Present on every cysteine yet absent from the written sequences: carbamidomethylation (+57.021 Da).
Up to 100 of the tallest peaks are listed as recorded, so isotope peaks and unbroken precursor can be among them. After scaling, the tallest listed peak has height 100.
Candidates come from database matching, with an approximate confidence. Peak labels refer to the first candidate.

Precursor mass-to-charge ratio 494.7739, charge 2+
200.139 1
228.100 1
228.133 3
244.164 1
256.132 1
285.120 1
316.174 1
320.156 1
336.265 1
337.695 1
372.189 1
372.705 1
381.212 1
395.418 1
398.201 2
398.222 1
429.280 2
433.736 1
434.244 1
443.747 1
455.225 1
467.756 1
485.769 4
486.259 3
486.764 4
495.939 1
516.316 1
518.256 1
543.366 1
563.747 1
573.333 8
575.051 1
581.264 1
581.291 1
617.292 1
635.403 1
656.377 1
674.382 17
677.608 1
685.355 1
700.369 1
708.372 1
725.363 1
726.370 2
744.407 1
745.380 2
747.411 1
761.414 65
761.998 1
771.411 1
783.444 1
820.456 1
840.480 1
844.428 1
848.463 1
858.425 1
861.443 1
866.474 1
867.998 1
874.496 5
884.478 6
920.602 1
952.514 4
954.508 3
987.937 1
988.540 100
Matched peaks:
  244.164 y2+ +PK
  429.280 y4+ +GK
  516.316 y5+ +S
  573.333 y6+ +G
  674.382 y7+ +T
  337.695 y7++
  761.414 y8+ +S
  381.212 y8++
  874.496 y9+ +L
  228.133 b2+ +NL
  617.292 b7+
  745.380 b8+ +K
  398.201 b4-H2O+
  455.225 b5-H2O+
  200.139 a2+
  485.769 precursor-H2O++
  486.259 precursor-NH3++
  988.540 precursor+
Best hit: NLSTGSGKPK
Probability: 0.99
Chemical formula: C41H73N13O15
Monoisotopic mass: 987.5349 Da
Share of listed intensity explained: 84%
Species: Mus musculus
Residues whose order the peaks leave open: P9-K10

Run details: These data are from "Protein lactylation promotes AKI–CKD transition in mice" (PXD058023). The sample was prepared from Mus musculus. Sample conditions: material: kidney. For digestion, trypsin was used. Source instrument: timsTOF Pro. Processing: isotope clusters collapsed and converted to charge 1; other peaks left as measured.